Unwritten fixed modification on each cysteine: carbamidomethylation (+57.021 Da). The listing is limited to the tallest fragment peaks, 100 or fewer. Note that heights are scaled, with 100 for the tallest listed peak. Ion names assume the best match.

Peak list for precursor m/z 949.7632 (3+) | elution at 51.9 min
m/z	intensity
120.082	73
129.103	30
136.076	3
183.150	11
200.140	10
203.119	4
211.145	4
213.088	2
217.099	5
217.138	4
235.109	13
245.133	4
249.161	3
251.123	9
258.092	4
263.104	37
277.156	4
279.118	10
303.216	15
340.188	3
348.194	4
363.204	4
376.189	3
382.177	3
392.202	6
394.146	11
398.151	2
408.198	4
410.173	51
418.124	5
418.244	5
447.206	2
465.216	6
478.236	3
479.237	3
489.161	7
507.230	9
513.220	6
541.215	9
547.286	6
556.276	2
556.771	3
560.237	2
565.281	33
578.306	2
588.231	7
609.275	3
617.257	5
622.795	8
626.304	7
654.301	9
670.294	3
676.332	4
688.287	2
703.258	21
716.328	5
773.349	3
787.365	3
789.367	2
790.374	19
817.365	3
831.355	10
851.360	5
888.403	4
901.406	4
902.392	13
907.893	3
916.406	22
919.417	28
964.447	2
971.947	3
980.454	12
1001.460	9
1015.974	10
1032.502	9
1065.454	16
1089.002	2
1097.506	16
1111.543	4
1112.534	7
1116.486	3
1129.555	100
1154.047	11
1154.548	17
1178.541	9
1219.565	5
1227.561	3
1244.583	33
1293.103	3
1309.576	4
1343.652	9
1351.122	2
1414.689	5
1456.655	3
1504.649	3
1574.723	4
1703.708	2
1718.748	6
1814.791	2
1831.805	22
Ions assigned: 120.08 immonium F; 129.10 y1-H2O; 136.08 immonium Y; 183.15 internal PI-CO; 200.14 internal AK; 211.15 internal PI; 213.09 internal DP; 217.14 internal ML-CO; 235.11 a2; 245.13 internal ML; 249.16 internal LY-CO; 251.12 internal FM-CO; 258.09 internal PC; 263.10 b2; 277.16 internal LY; 279.12 internal FM; 303.22 y2; 340.19 internal PIE; 348.19 internal LYA; 363.20 internal YAK; 382.18 a3; 392.20 internal FML; 394.15 internal DFM; 408.20 internal MLY; 410.17 b3; 418.12 internal PCC; 418.24 y3; 479.24 internal MLYA; 489.16 internal PCCA; 507.23 internal DFML; 513.22 a4; 541.22 b4; 547.29 y4; 556.28 y9-H2O 2+; 556.77 y9-NH3 2+; 565.28 y9 2+; 588.23 internal PCCAV; 622.80 y10 2+; 626.30 a5; 654.30 b5; 676.33 y5; 703.26 internal PCCAVD; 773.35 y6-NH3; 789.37 a6; 790.37 y6; 817.37 b6; 851.36 b14-NH3 2+; 888.40 b7; 901.41 y7-H2O; 902.39 y7-NH3; 907.89 y15-NH3 2+; 916.41 y15 2+; 919.42 y7; 971.95 y16-NH3 2+; 980.45 y16 2+; 1015.97 y17 2+; 1032.50 y8; 1089.00 y18-NH3 2+; 1097.51 y18 2+; 1111.54 y9-H2O; 1112.53 y9-NH3; 1129.56 y9; 1154.05 y19 2+; 1154.55 y19 2+ M+1; 1219.57 y20 2+; 1227.56 y10-NH3; 1244.58 y10; 1293.10 y21 2+; 1343.65 y11; 1414.69 y12; 1504.65 b12; 1574.72 y13; 1718.75 b14; 1814.79 y15-NH3; 1831.81 y15
Proposed peptides:
- FDFMLYAKPCCAVDPIENEEDRK [firm]
Mods: only the fixed ones | Precursor error: -1.3 ppm | Explained intensity: 88% | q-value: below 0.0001 | Neutral mass: 2846.268 Da | Order not fixed by the main ion series: F1-D2, P9-C10, R22-K23

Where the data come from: Digestion was done with trypsin. MS2 spectra: HCD, acquired on Orbitrap Exploris 480.